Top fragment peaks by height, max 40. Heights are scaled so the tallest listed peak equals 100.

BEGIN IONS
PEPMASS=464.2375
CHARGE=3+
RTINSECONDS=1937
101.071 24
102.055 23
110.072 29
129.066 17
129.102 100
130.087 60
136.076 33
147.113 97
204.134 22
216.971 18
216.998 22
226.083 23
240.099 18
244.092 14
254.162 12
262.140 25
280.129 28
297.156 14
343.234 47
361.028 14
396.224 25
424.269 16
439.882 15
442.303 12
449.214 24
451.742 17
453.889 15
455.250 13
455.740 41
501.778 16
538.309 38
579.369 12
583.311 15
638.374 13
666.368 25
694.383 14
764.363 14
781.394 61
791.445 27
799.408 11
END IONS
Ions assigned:
ion	m/z
y1	147.11
y3	343.23
y4	442.30
y5	579.37
y6	694.38
y7	791.45
y7++	396.22
b2	244.09
y1-H2O	129.10
y1-NH3	130.09
y8-NH3++	451.74
b2-H2O	226.08
a1	102.06
PN[Deamidated]HV internal	449.21
immonium Q	101.07
immonium H	110.07
Peptide: ENVEQPN[Deamidated]HVPVK, 98%
Chemical formula: C60H95N17O21
Precursor error: +1.3 ppm
Bonds covered: 7 of 11
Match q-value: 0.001
Protein: Inactive phospholipase C-like protein 2 (Plcl2, Q8K394)
Position in protein: 600-611
Organism: Mus musculus
Order not shown by the fragments: E1-N2, V3-Q5, P10-V11

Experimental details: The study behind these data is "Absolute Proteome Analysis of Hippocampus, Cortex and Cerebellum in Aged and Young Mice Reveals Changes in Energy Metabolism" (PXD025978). Taxon: Mus musculus. Recorded for this sample: strain: C57BL/10J; extract: SDS lysate, MED FASP LysC and trypsin digest. For digestion, trypsin was used. The mass spectrometer used was Q Exactive HF, with HCD as the fragmentation method.